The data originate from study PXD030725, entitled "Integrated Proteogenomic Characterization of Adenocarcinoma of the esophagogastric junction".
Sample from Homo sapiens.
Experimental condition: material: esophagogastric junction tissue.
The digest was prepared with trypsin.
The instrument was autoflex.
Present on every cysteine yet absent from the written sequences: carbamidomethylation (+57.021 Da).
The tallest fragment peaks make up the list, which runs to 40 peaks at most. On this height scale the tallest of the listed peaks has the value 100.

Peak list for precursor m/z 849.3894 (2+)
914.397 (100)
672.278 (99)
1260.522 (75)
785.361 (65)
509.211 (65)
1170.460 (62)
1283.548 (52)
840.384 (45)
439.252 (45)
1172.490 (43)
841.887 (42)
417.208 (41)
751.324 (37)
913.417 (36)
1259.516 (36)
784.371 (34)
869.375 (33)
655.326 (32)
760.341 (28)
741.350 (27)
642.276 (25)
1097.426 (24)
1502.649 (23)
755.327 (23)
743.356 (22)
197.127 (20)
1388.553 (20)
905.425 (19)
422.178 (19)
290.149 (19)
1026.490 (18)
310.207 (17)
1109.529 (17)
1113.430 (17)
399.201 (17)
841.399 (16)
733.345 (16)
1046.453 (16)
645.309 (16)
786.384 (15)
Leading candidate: PVLESEEELYSSCR [0.99]
Formula: C71H112N18O28S
Precursor error: +1.7 ppm
Matched intensity: 53%
Bonds covered: 10 of 13
Protein match: 1-phosphatidylinositol 4,5-bisphosphate phosphodiesterase gamma-2 (PLCG2, P16885)
Species: Homo sapiens
Peak annotations:
422.178 y3
509.211 y4
672.278 y5
785.361 y6
914.397 y7
1172.490 y9
1259.516 y10
1388.553 y11
751.324 y12++
197.127 b2
310.207 b3
439.252 b4
655.326 b6
784.371 b7
913.417 b8
1026.490 b9
840.384 prec-H2O++